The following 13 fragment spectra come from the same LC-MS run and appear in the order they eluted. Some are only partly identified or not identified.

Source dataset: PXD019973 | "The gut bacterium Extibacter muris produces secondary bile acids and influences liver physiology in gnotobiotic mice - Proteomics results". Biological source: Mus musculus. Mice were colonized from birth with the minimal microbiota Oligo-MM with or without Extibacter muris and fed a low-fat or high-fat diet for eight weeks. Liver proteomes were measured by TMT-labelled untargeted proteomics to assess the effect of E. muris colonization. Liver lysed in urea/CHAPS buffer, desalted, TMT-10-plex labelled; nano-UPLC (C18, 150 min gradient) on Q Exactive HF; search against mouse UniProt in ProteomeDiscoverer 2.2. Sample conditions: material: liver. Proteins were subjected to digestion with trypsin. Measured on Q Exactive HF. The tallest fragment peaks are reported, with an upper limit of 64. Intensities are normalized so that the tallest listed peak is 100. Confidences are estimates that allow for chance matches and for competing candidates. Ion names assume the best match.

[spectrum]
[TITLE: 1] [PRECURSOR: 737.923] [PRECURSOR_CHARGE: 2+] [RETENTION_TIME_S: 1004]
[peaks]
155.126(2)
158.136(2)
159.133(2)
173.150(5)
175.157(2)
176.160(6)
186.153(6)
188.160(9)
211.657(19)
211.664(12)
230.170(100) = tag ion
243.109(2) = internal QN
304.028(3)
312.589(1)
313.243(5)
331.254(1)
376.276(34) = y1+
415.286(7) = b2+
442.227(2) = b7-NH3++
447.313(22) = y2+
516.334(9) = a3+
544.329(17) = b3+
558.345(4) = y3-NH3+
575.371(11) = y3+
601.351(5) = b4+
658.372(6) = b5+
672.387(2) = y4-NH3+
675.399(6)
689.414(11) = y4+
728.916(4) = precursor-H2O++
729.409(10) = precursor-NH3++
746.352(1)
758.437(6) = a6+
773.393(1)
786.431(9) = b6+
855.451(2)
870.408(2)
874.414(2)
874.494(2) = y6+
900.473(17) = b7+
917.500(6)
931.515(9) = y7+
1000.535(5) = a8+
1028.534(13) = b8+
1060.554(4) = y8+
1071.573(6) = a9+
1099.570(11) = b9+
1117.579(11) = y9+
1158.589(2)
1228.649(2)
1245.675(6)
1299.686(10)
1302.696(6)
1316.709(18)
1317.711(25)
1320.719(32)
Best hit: K[TMT6plex]GEGGQNQAK[TMT6plex]
How sure: fairly confident, 90%
Other candidates: [TMT6plex]-KGEGGQNQAK[TMT6plex] - doubtful, 10%
Formula: C56[13C]8H109N17[15N]2O20

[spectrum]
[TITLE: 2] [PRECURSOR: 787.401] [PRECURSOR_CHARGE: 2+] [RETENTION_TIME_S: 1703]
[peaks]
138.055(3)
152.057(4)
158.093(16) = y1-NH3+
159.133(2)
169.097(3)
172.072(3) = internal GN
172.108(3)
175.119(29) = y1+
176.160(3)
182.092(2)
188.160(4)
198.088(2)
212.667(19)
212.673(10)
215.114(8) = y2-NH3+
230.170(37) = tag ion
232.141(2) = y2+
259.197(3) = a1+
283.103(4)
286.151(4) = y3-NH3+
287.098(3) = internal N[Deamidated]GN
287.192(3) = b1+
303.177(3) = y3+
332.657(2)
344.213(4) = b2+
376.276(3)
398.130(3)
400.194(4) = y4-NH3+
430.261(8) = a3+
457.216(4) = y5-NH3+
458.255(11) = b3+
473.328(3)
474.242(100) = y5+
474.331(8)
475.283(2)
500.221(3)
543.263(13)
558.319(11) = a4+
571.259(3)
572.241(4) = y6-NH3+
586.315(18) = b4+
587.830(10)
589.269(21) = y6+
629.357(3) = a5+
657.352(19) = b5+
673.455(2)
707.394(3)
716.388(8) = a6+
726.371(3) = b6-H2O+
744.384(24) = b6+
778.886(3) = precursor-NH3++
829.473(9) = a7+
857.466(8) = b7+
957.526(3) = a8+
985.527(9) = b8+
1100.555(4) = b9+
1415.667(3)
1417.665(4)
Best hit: [TMT6plex]-GGNQASLQN[Deamidated]GNAGR
How sure: fairly confident, 90%
Formula: C59[13C]4H105N22[15N]O24

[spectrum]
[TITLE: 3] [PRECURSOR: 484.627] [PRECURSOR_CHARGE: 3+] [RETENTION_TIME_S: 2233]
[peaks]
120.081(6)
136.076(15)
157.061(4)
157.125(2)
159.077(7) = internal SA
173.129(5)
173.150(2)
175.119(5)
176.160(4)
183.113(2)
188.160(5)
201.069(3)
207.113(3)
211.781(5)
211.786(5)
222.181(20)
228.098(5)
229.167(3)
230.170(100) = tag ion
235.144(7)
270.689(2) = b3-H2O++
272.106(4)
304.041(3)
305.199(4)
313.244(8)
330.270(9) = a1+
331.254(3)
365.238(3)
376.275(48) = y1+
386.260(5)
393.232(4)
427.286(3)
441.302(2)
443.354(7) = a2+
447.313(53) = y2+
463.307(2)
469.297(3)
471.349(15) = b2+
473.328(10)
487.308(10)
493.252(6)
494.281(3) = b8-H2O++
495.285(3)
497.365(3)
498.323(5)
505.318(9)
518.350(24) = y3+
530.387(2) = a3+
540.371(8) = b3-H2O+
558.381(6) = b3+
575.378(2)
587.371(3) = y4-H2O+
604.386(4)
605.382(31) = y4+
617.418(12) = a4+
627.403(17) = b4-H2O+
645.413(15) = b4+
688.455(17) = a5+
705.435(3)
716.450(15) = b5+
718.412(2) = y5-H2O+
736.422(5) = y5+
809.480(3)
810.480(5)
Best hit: K[TMT6plex]LSSAMSAAK[TMT6plex]
How sure: fairly confident, 95%
Formula: C57[13C]8H116N14[15N]2O18S

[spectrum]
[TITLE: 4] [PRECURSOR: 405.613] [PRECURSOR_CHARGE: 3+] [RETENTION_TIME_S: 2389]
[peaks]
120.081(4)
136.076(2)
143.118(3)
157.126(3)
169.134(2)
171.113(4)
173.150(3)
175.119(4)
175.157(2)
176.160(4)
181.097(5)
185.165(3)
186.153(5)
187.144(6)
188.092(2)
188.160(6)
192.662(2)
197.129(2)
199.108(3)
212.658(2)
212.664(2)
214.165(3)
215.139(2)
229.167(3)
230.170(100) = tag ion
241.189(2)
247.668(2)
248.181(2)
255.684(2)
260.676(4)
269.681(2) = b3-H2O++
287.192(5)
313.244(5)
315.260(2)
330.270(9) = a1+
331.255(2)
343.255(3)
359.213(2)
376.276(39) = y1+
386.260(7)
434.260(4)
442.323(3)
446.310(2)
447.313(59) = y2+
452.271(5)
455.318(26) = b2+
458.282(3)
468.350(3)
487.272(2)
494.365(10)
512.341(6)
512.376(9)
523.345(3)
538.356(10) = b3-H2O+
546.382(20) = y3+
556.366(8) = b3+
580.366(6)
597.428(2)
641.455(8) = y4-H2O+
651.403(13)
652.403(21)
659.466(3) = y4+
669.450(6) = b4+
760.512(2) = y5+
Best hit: K[TMT6plex]PTLVAK[TMT6plex]
How sure: leaning, 80%

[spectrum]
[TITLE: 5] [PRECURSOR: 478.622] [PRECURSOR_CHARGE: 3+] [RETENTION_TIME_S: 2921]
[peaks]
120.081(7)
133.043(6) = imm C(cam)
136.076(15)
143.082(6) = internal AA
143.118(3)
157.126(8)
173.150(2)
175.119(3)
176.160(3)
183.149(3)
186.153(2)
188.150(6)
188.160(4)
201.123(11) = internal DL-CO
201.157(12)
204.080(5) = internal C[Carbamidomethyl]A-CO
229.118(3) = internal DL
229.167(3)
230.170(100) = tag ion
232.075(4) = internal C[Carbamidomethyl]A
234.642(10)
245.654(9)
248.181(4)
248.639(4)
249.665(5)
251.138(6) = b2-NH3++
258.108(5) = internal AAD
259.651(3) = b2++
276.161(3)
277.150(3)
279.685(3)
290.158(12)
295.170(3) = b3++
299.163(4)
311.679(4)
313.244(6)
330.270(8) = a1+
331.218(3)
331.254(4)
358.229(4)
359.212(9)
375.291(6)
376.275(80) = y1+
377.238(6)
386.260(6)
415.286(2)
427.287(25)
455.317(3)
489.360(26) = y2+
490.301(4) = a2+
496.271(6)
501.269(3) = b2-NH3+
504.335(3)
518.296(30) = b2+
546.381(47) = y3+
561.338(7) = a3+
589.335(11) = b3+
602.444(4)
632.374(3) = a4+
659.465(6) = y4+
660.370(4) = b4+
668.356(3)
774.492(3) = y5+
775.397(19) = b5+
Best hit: K[TMT6plex]C[Carbamidomethyl]AADLGLK[TMT6plex]
How sure: fairly confident, 85%
Other candidates: [TMT6plex]-KC[Carbamidomethyl]AADLGLK[TMT6plex] - doubtful, 5%
Formula: C57[13C]8H114N14[15N]2O17S

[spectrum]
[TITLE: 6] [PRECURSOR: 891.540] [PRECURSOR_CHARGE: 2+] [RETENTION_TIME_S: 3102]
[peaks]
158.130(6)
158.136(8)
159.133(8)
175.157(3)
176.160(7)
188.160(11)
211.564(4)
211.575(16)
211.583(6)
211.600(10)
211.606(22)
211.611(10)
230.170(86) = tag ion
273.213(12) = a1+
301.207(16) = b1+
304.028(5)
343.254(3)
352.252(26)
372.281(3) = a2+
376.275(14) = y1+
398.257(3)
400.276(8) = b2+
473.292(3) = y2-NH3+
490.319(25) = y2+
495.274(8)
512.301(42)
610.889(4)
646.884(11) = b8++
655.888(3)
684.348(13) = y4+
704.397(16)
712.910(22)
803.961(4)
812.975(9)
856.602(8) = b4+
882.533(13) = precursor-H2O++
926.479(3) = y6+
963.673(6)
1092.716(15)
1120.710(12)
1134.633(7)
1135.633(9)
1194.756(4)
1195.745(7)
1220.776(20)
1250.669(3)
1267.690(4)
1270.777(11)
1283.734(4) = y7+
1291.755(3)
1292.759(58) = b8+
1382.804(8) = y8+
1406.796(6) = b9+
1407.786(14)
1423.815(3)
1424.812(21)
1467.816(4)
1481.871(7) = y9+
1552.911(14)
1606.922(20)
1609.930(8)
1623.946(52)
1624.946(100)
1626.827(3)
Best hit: [TMT6plex]-AVVK[TMT6plex]LEGDNK[TMT6plex] and a sodium ion in place of a proton (+21.982 Da), position not fixed by the fragments
How sure: fairly confident, 90%

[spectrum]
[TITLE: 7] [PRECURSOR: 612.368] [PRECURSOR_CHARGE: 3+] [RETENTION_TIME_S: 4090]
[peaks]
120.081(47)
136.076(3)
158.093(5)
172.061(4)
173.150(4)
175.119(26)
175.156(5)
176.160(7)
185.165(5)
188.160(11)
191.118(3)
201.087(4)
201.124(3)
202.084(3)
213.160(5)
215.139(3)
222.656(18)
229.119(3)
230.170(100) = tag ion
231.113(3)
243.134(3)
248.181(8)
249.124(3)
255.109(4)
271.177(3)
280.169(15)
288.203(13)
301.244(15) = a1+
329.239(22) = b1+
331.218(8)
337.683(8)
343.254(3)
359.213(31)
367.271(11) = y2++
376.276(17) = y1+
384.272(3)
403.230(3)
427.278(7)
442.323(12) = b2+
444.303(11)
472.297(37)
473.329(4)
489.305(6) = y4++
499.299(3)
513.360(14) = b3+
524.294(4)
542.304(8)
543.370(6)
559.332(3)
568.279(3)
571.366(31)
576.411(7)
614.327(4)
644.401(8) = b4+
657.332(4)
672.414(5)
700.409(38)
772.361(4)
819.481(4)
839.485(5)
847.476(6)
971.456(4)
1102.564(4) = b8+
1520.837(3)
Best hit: [TMT6plex]-VLAMVDEDK[TMT6plex]K[TMT6plex]
How sure: confident, 99%
Formula: C73[13C]12H146N15[15N]3O23S

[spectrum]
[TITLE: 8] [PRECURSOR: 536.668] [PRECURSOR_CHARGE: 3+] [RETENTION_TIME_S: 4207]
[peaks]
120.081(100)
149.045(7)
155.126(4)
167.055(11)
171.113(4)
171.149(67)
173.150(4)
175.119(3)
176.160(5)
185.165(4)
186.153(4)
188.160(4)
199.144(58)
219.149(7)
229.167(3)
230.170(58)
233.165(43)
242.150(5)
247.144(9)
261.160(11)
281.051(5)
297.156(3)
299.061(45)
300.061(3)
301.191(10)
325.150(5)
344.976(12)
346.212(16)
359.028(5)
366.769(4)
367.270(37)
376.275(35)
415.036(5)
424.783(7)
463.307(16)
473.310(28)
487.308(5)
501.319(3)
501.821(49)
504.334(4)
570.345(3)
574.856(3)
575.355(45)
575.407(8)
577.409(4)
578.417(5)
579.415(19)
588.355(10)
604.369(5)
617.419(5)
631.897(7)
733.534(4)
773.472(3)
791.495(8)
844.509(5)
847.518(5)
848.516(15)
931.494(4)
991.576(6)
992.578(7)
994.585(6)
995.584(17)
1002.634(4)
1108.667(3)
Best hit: no reliable match

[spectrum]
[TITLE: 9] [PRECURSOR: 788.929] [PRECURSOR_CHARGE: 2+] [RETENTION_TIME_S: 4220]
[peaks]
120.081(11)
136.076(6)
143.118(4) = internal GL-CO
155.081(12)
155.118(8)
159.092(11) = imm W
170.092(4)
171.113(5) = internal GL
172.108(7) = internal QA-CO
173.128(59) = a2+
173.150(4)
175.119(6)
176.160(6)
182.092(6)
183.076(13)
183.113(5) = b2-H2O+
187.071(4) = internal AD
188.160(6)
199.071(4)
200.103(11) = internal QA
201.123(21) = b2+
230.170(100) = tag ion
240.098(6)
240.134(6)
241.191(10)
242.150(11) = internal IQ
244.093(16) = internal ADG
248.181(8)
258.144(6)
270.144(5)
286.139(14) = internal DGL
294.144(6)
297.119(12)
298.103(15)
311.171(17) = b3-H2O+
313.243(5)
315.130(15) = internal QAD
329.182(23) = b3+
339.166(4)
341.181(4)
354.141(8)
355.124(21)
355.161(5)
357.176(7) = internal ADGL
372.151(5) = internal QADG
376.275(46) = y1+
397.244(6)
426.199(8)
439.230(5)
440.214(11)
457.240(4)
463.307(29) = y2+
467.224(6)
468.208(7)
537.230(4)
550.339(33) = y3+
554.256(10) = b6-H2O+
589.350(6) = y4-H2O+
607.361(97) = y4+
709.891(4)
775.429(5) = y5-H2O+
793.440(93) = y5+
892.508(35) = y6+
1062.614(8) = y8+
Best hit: SIQADGLVWGSSK[TMT6plex]
How sure: confident, 99%
Formula: C67[13C]4H114N17[15N]O22

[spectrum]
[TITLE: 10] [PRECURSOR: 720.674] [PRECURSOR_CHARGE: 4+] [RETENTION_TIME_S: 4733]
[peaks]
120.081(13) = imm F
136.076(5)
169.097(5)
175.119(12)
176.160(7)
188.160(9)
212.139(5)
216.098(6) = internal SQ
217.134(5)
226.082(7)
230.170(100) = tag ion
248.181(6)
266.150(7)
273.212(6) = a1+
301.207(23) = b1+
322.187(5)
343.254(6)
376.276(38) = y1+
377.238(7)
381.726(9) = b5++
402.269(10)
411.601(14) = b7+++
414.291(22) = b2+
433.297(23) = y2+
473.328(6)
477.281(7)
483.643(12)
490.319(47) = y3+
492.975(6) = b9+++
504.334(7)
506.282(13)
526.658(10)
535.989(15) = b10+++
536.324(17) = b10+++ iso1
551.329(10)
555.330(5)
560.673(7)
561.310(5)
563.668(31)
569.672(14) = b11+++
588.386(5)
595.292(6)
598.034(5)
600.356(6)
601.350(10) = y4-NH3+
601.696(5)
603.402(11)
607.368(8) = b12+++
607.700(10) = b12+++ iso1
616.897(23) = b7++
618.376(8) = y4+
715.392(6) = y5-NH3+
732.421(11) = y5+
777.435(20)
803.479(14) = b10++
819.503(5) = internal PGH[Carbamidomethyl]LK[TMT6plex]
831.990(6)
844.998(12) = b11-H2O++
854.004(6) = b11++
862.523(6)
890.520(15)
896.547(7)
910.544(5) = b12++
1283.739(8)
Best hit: [TMT6plex]-ALPGH[Carbamidomethyl]LK[TMT6plex]PFETLLSQNQGGK[TMT6plex]
How sure: leaning, 70%

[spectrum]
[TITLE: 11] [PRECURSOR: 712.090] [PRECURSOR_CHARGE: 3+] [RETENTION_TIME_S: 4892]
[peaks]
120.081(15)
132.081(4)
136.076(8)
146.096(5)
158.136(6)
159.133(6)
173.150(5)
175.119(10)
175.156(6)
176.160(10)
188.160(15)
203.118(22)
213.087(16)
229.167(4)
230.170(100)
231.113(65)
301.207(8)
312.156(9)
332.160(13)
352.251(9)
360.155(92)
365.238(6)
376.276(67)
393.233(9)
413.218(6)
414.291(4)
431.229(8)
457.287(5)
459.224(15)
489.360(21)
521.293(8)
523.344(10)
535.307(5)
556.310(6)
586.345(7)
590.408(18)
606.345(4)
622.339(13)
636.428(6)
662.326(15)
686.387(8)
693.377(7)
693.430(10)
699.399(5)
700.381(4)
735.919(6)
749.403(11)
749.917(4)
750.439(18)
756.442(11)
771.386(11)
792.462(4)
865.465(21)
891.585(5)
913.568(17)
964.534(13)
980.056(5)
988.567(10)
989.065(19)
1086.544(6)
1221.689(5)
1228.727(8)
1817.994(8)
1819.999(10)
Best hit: none found

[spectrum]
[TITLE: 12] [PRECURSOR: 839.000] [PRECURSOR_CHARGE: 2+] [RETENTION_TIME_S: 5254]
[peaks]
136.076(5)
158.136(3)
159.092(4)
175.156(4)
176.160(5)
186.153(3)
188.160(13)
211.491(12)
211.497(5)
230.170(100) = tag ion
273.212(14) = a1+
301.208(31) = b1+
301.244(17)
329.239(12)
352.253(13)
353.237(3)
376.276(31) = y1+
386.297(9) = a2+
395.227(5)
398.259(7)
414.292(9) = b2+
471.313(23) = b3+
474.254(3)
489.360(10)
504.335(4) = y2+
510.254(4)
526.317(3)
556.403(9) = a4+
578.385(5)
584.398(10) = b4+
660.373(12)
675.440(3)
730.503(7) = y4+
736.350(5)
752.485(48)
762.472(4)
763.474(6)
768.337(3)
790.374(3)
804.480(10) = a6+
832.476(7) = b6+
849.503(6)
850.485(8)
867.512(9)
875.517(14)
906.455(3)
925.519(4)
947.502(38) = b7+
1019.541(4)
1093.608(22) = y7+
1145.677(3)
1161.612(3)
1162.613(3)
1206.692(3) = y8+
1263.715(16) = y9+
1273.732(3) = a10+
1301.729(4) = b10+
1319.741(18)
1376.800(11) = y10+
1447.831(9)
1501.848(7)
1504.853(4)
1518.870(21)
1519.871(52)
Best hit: [TMT6plex]-AIGLPEDLIQK[TMT6plex] and a sodium ion in place of a proton (+21.982 Da), position not fixed by the fragments
How sure: fairly confident, 90%

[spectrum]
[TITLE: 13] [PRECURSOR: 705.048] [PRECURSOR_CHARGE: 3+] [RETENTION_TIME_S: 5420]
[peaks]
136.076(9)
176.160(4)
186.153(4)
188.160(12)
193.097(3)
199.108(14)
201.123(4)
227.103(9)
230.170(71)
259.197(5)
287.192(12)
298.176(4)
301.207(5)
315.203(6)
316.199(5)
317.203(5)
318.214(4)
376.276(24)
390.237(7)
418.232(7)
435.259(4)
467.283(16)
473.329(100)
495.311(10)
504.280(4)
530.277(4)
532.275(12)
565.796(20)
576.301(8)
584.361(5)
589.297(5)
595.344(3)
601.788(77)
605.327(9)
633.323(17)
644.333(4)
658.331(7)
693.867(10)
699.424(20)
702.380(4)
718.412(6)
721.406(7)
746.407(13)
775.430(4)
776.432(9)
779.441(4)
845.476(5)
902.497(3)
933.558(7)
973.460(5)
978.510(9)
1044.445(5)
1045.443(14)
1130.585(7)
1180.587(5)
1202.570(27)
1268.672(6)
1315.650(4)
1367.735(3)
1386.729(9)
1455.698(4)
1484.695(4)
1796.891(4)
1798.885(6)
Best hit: none found